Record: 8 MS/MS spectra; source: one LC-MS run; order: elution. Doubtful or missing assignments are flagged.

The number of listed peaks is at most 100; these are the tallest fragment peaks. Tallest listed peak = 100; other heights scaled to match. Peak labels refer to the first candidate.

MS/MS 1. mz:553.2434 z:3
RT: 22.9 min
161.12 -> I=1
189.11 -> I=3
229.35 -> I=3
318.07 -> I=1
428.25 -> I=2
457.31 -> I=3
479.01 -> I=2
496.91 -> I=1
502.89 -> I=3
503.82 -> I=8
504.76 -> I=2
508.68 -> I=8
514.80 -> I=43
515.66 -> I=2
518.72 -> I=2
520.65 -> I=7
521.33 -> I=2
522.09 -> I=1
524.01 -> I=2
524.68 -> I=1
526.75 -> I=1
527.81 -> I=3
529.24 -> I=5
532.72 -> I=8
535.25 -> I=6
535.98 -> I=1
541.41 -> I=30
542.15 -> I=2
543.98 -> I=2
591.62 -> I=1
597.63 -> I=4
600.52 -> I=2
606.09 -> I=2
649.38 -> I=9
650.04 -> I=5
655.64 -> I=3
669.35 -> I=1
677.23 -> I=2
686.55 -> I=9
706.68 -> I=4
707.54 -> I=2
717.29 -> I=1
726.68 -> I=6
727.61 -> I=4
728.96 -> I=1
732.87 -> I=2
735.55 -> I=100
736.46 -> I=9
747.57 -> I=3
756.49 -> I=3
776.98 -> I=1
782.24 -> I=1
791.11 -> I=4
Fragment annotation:
- 457.31: y4
- 229.35: y4^2
- 541.41: y10^2
- 649.38: y12^2 +SQ
- 735.55: y14^2 +GD
- 189.11: b2 +ST
- 756.49: b15^2
- 686.55: y14-98^2
- 508.68: b11-18^2
Likeliest peptide: STGDSQNLGSSS(+79.97)PGRK
Reliability: tentative, 50%
Lower-ranked matches: STGDSQNLGS(+79.97)SSPGRK (doubtful, 25%); STGDSQNLGSS(+79.97)SPGRK (doubtful, 20%)
Positional isomers that this scan does not fully resolve.
Protein: Growth arrest-specific protein 7 (Gas7, Q60780) | Neutral mass: 1656.708 Da

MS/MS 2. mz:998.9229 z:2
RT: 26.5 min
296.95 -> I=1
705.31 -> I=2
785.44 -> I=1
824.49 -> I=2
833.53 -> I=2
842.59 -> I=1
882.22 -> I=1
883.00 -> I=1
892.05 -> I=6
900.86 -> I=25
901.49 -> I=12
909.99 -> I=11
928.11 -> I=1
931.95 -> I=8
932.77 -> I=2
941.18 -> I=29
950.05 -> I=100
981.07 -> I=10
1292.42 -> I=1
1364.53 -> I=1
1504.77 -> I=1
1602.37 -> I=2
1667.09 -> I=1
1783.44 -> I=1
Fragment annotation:
- 705.31: y7
- 892.05: b8
- 1292.42: b12
- 296.95: b3-98
- 1364.53: b14-98
- 950.05: p-98^2
Likeliest peptide: RGT(+79.97)GGSES(+79.97)SKANGLTAESK
Reliability: doubtful, 30%
Lower-ranked matches: RGT(+79.97)GGS(+79.97)ESSKANGLTAESK (doubtful, 20%); RGT(+79.97)GGSESS(+79.97)KANGLTAESK (doubtful, 15%); RGTGGS(+79.97)ES(+79.97)SKANGLTAESK (doubtful, 10%)
Positional isomers that this scan does not fully resolve.
Neutral mass: 1995.831 Da

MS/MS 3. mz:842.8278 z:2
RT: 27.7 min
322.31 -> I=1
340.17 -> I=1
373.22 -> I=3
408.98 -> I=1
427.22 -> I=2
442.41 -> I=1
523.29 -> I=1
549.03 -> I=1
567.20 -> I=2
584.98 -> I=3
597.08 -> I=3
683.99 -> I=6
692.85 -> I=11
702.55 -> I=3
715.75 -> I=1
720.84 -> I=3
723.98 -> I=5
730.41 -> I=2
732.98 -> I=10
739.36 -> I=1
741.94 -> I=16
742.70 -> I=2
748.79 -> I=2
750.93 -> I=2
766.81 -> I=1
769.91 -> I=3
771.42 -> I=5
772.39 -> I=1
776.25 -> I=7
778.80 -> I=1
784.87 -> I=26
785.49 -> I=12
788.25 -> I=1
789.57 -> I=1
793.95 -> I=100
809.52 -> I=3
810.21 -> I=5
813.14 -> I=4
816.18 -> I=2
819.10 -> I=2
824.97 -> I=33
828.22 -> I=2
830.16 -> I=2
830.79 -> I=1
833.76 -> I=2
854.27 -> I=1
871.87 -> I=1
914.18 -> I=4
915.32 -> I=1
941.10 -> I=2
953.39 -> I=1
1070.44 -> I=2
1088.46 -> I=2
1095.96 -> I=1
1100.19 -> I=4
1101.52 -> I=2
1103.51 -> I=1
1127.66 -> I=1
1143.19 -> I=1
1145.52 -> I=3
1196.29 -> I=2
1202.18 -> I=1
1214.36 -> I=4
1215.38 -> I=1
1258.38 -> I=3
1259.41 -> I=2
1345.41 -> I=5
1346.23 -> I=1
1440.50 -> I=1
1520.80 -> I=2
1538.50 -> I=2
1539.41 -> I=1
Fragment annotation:
- 373.22: y3 +PEK
- 597.08: y5 +GS(+79.97)
- 813.14: y7 +SE
- 914.18: y8 +T
- 1100.19: y9 +W
- 1258.38: y11 +GT
- 1345.41: y12 +S
- 741.94: y13^2 +H
- 427.22: b4
- 584.98: b6 +GT
- 771.42: b7 +W
- 1145.52: b11
- 816.18: y8-98
- 692.85: y13-98^2
- 732.98: y13-18^2
- 1070.44: b10-18
- 1214.36: b12-98
- 1440.50: b14-98
- 720.84: b14-98^2
- 793.95: p-98^2
- 833.76: p-18^2
- 772.39: b7 iso1
- 915.32: y8 iso1
- 1215.38: b12-98 iso1
- 1259.41: y11 iso1
- 1346.23: y12 iso1
Likeliest peptide: SDHSGTWTSEGS(+79.97)PEK
Reliability: confident, 99%
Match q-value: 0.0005 | Protein: Biorientation of chromosomes in cell division protein 1-like 1 (Bod1l, E9Q6J5) | Neutral mass: 1683.641 Da

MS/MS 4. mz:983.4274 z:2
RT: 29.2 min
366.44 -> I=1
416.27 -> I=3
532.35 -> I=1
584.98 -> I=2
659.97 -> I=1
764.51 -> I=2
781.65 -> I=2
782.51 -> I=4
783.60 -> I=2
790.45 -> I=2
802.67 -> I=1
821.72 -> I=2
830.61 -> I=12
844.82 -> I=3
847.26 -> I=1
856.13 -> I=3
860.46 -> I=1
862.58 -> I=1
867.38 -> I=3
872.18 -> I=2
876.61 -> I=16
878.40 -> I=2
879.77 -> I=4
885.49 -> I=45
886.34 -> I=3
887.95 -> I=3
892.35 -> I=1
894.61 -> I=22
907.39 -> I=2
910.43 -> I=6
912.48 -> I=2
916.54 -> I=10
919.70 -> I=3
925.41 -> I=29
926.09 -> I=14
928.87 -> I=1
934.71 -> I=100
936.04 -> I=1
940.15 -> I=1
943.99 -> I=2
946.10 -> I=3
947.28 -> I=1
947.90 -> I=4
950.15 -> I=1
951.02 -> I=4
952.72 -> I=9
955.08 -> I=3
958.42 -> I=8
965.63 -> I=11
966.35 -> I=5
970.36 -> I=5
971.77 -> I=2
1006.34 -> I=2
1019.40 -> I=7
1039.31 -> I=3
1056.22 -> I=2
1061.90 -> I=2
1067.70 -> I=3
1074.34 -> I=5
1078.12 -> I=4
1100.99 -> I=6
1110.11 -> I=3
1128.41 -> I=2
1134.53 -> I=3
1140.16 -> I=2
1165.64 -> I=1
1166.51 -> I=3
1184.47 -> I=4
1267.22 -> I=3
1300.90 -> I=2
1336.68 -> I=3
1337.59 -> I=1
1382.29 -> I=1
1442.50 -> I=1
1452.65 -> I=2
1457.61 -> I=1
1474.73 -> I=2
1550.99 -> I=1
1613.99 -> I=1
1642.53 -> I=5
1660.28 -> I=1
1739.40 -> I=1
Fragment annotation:
- 416.27: y4
- 782.51: y8
- 910.43: y9 +K
- 1336.68: y13
- 856.13: b7
- 1184.47: b10 +SLK
- 830.61: y16-98^2
- 925.41: b8-18
- 958.42: b9-98
- 1166.51: b10-18
- 1452.65: b14-98
- 934.71: p-98^2
- 783.60: y8 iso1
- 1337.59: y13 iso1
Likeliest peptide: HAS(+79.97)SS(+79.97)PESLKPTPAPGSR
Reliability: tentative, 50%
Lower-ranked matches: HASS(+79.97)S(+79.97)PESLKPTPAPGSR (doubtful, 35%); HAS(+79.97)S(+79.97)SPESLKPTPAPGSR (doubtful, 15%)
Positional isomers that this scan does not fully resolve.
Protein: Serine/arginine repetitive matrix protein 2 (Srrm2, Q8BTI8) | Neutral mass: 1964.840 Da

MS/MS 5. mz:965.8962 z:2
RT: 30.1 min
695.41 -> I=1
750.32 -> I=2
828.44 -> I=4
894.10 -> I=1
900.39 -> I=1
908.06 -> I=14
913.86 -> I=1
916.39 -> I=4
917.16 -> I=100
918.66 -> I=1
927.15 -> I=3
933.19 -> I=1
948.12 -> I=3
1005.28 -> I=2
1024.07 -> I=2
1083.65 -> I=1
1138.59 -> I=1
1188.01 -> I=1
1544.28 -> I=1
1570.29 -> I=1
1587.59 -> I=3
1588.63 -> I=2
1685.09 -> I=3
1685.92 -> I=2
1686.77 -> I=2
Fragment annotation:
- 750.32: y6
- 828.44: b7
- 1005.28: y9-98
- 1083.65: b10-98
- 1587.59: b14-98
- 917.16: p-98^2
- 1588.63: b14-98 iso1
Likeliest peptide: RVIENTDGS(+79.97)EEEMDAR
Reliability: leaning, 65%
Lower-ranked matches: RVIENT(+79.97)DGSEEEMDAR (doubtful, 20%)
Positional isomers that this scan does not fully resolve.
Protein: Myosin-11 (Myh11, O08638) | Neutral mass: 1929.778 Da

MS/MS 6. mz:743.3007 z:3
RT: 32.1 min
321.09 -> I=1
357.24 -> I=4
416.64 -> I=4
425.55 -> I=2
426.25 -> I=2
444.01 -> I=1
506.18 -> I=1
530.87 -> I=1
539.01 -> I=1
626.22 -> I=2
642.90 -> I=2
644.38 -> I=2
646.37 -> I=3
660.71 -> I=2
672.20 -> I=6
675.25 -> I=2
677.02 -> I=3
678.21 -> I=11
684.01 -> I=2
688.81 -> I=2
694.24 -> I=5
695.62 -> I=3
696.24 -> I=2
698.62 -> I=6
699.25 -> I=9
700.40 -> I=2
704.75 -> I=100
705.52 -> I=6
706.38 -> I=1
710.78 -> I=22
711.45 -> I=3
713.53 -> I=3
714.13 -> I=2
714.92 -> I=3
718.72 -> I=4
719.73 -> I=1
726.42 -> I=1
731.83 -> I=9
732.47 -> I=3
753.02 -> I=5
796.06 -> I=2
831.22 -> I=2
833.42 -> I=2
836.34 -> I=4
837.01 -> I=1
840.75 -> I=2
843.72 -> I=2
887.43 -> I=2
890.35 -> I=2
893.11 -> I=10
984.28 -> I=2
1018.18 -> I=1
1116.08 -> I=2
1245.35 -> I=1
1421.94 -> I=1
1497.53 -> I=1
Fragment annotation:
- 713.53: y6
- 357.24: y6^2
- 753.02: y13^2
- 836.34: y14^2 +S(+79.97)
- 893.11: y15^2 +L
- 646.37: y12-98^2
- 710.78: p-98^3
Likeliest peptide: EANELS(+79.97)DS(+79.97)AGEDHPAELRK
Reliability: fairly confident, 90%
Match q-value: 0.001 | Protein: ATPase MORC2A (Morc2a, Q69ZX6) | Neutral mass: 2226.880 Da

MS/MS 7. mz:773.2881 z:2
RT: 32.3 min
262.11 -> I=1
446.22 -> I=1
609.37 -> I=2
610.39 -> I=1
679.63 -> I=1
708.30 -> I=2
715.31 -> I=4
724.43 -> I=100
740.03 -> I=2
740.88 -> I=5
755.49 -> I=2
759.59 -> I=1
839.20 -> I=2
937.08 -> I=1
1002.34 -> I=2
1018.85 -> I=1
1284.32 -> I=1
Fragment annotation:
- 262.11: y2 +SR
- 1002.34: y8
- 1284.32: b10
- 446.22: b4-98
- 724.43: p-98^2
Likeliest peptide: RGYS(+79.97)YDDSMESR
Reliability: leaning, 80%
Lower-ranked matches: RGY(+79.97)SYDDSMESR (doubtful, 5%)
Positional isomers that this scan does not fully resolve.
Neutral mass: 1544.562 Da

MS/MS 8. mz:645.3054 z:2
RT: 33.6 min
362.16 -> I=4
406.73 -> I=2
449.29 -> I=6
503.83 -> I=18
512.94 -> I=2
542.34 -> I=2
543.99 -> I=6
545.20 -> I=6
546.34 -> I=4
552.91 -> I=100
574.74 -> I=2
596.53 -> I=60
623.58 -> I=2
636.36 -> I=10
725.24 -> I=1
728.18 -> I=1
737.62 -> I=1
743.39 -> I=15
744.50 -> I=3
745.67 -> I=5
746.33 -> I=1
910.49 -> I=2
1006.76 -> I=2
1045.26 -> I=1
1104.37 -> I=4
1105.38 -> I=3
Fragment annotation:
- 743.39: y6
- 1104.37: y9 +PPS(+79.97)
- 552.91: y9^2
- 1006.76: y9-98
- 503.83: y9-98^2
- 543.99: y9-18^2
- 362.16: b4-18
- 449.29: b5-98
- 596.53: p-98^2
- 636.36: p-18^2
- 1105.38: y9 iso1
Likeliest peptide: GKPPS(+79.97)PTPWSR
Reliability: confident, 98%
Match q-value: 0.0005 | Protein: Centrosomal protein CCDC61 (Ccdc61, Q3UJV1) | Neutral mass: 1288.596 Da

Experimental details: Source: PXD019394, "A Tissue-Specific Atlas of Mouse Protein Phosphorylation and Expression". Biological source: Mus musculus. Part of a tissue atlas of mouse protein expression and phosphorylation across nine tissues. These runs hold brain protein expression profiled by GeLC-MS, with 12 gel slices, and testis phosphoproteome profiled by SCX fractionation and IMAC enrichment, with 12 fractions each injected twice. Conditions of this sample: run type: fraction series; material: testis; extract: phosphopeptides, SCX-IMAC enrichment; fraction: 10. The digesting enzyme was trypsin. MS2 spectra: CID, acquired on LTQ Orbitrap. Fragment masses are of low resolution, good to about 0.5 m/z.